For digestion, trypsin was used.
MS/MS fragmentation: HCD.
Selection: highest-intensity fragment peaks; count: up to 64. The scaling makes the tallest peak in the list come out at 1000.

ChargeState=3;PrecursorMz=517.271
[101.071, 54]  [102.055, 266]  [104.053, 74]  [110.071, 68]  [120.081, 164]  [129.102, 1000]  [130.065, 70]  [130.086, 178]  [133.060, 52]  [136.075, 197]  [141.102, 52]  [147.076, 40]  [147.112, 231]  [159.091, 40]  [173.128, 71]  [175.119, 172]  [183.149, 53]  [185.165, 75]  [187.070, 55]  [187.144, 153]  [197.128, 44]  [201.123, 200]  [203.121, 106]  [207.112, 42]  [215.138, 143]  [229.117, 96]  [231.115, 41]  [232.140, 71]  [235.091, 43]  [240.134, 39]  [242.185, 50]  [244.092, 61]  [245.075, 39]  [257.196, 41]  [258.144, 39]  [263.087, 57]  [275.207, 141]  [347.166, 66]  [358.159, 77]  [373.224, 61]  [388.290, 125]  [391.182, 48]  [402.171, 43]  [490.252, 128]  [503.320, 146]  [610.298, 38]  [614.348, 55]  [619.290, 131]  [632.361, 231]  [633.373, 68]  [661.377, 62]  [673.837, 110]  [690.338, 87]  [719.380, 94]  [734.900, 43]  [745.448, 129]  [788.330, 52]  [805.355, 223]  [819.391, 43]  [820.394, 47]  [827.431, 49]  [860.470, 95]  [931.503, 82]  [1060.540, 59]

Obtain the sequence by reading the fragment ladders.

The precursor, m/z 517.271 with charge state 3+, has neutral mass 1548.791 Da.

Starting from water plus a proton (19.018), the y series reads from the C-terminus:
y1 147.112: +128.094 = K
y2 275.207: +128.095 = K
y3 388.290: +113.083 = L/I
y4 503.320: +115.030 = D
y5 632.361: +129.041 = E
y6 745.448: +113.087 = L/I
y7 860.470: +115.022 = D
y8 931.503: +71.033 = A
y9 1060.540: +129.037 = E
Subtract the last y ion from the whole peptide (MH+): 489.26 = an unresolved gap

The b ladder begins at 1.007 (a proton) and is read from the N-terminus:
b(n) 391.182: +390.175 = an unresolved gap
b(n) 490.252: +99.070 = V
b(n) 619.290: +129.038 = E
b(n) 690.338: +71.048 = A
b(n) 805.355: +115.017 = D

Reading, N- to C-terminus: [390.175]VEADLEDLKK (unresolved stretches are given as masses). Leu and Ile weigh the same, so both are written L.

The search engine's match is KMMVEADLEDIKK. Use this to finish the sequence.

Gap 390.175 -> KMM (390.176)
Calculated mass 1548.789 Da; observed 1548.791 Da.

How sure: confident, 99%
Ion assignments: {"147.112": "y1", "275.207": "y2", "388.290": "y3", "503.320": "y4", "632.361": "y5", "745.448": "y6", "373.224": "y6++", "860.470": "y7", "931.503": "y8", "1060.540": "y9", "391.182": "b3", "490.252": "b4", "619.290": "b5", "690.338": "b6", "805.355": "b7", "129.102": "y1-H2O", "130.086": "y1-NH3", "257.196": "y2-H2O", "614.348": "y5-H2O", "788.330": "b7-NH3", "358.159": "int(DLE)", "102.055": "immonium E", "104.053": "immonium M"}